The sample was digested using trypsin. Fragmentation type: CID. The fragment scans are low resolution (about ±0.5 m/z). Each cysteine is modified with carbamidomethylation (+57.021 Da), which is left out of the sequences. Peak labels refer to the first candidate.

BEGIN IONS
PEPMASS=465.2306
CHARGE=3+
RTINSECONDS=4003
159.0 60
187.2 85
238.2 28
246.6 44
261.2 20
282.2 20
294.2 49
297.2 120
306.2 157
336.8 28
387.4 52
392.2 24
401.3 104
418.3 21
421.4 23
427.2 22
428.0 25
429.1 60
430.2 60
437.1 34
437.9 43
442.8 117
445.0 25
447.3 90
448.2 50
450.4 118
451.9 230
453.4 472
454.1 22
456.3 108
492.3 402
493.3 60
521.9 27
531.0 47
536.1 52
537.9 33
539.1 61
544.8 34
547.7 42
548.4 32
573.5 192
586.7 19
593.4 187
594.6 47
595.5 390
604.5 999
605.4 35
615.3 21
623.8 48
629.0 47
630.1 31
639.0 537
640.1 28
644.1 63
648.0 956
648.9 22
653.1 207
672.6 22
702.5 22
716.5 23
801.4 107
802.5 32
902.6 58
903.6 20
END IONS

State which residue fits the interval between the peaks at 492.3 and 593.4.
That is a gap of 101.1, so it matches threonine (T) (residue mass 101.0).

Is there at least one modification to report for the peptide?
No, none.

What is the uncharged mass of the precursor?
1392.670 Da, the result of (m/z minus 1.00728) times 3.

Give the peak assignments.
ion	m/z
y(9) 2+	604.5
y(10) 2+	648.0
y(10)-H2O 2+	639.0
y(3)	492.3
y(9)-H2O 2+	595.5
b(8) 2+	451.9
y(4)	593.4
y(2)	306.2
y(4) 2+	297.2
b(8)-H2O 2+	442.8
b(7)	801.4
b(7) 2+	401.3
b(2)	187.2
y(3) isotope	493.3
b(8)	902.6
y(4) isotope	594.6
b(9) 2+	544.8
b(7) isotope	802.5
b(6) 2+	336.8
b(8) isotope	903.6
b(3)-H2O	282.2

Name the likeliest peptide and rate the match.
VSLKEDETWMR (0.99)

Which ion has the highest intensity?
m/z: 604.5 | Ion: y(9) 2+ | Description: the last 9 residues (LKEDETWMR), charge 2+

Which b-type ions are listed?
b2, b6, b7, b8 and b9.